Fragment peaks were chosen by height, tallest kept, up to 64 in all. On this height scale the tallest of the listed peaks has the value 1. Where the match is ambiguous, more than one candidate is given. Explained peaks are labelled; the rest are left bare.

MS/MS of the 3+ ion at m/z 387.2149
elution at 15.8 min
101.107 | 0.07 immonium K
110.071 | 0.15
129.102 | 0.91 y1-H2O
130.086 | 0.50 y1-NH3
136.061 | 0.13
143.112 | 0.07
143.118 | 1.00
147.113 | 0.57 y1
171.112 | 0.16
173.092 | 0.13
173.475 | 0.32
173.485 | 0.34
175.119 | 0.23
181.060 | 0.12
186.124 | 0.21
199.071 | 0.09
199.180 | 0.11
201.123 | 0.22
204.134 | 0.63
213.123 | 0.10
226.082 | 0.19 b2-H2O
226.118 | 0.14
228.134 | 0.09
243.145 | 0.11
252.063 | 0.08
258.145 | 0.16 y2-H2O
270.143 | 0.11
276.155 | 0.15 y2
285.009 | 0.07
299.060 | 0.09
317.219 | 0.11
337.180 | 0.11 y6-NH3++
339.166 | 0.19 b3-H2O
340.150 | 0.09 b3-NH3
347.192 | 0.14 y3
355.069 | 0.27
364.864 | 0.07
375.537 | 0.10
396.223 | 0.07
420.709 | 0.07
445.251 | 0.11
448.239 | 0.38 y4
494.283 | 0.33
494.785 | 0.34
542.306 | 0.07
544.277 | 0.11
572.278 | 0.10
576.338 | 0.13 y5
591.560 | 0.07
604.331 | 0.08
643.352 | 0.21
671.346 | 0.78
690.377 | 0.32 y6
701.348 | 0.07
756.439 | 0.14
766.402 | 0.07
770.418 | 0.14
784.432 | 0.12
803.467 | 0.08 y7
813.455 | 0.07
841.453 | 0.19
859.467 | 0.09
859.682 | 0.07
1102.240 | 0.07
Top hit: QDLINKTAEK - 0.99
Mods: none
Formula: C49H86N14O18
Theoretical neutral mass: 1158.6245 Da
Precursor mass error: -1.4 ppm
Matched intensity: 32%
Bonds covered: 7 of 9
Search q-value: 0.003
From protein: HU family DNA-binding protein (K1I37_18000, T0CV03)
Location: 4-13
Measured neutral mass: 1158.623 Da
Order not fixed by the main ion series: Q1-L3

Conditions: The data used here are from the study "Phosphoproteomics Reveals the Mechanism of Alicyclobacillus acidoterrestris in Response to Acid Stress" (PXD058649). The sample is from Alicyclobacillus acidoterrestris. Recorded for this sample: material: cells; medium: AAM medium. Peptides were generated by digestion with trypsin. MS instrument: Q Exactive HF | fragmentation: HCD.